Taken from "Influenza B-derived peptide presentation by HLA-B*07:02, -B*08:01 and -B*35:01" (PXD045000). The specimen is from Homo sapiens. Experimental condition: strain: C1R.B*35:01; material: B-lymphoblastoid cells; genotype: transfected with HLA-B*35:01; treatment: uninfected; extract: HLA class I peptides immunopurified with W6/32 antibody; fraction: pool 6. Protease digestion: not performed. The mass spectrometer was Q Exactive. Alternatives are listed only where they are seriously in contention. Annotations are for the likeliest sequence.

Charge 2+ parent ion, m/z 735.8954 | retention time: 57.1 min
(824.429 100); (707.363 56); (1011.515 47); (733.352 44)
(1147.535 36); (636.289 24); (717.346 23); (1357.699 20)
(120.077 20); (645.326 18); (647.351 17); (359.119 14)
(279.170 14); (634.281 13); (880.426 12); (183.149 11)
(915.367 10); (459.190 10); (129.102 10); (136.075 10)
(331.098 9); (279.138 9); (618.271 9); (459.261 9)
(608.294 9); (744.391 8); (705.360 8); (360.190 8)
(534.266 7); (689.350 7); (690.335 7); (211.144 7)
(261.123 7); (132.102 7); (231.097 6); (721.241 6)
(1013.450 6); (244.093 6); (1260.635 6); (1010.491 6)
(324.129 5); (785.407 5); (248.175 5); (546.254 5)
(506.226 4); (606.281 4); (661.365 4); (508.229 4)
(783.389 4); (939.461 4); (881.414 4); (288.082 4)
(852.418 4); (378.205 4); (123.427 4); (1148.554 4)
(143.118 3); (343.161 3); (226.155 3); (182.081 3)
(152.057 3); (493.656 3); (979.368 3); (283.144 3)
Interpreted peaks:
136.075  immonium Y
182.081  y1+
183.149  a2+
211.144  b2+
324.129  internal HAD
534.266  internal PIHAD
647.351  b6+
824.429  y6+
939.461  y7+
1010.491  y8+
1147.535  y9+
1260.635  y10+
1357.699  y11+
Top candidate: IPIHADPRLFEY
How sure: secure
Close rivals: none close
PTMs: none; Formula: C70H103N17O18; Calculated monoisotopic mass: 1469.7667 Da; Share of listed intensity explained: 31%; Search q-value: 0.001; Protein: DNA-directed RNA polymerases I and III subunit RPAC1 (POLR1C, O15160); Location: 113-124; Organism: Homo sapiens; Residues the ladder does not order: P7-E11